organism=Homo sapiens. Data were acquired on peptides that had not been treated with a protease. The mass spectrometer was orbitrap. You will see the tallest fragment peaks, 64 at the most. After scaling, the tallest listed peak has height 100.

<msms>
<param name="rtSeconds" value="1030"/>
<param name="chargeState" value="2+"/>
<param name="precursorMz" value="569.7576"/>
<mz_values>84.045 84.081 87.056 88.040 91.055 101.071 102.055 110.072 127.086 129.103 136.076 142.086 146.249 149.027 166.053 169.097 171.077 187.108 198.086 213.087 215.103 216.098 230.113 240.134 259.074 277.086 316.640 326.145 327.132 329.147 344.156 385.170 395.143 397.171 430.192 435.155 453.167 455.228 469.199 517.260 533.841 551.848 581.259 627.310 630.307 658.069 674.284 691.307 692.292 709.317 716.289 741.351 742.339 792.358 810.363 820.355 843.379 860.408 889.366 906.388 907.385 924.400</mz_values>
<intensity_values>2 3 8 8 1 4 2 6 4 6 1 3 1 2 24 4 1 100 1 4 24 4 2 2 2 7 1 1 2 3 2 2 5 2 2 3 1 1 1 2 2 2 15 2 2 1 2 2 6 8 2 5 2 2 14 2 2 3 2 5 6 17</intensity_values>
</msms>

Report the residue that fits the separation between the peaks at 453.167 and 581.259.
The separation is 128.092, consistent with lysine (K) at residue mass 128.095.

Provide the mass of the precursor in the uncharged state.
1137.501 Da; that is (m/z − 1.00728) times 2.

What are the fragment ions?
* 166.053 = y1 +M[+15.9949]
* 453.167 = y4 +GTE
* 581.259 = y5 +K
* 709.317 = y6 +Q
* 810.363 = y7 +T
* 924.400 = y8 +N
* 215.103 = b2 +DV
* 329.147 = b3 +N
* 430.192 = b4 +T
* 277.086 = y2-H2O
* 435.155 = y4-H2O
* 517.260 = y5-CH4SO
* 691.307 = y6-H2O
* 692.292 = y6-NH3
* 792.358 = y7-H2O
* 397.171 = y7-NH3^2
* 860.408 = y8-CH4SO
* 906.388 = y8-H2O
* 907.385 = y8-NH3
* 88.040 = a1
* 187.108 = a2
* 198.086 = internal NT-H2O
* 216.098 = internal NT
* 230.113 = internal TQ
* 326.145 = internal NTQ-H2O
* 344.156 = internal NTQ
* 84.045 = immonium E-H2O
* 84.081 = immonium K-NH3
* 87.056 = immonium N
* 101.071 = immonium Q
* 102.055 = immonium E

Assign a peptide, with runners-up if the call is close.
DVNTQKGTEM[+15.9949]
Chance of being right: 99%

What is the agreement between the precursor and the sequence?
Against the calculated m/z of 569.7559, the error is +3.0 ppm.

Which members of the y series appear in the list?
y1, y4, y5, y6, y7 and y8.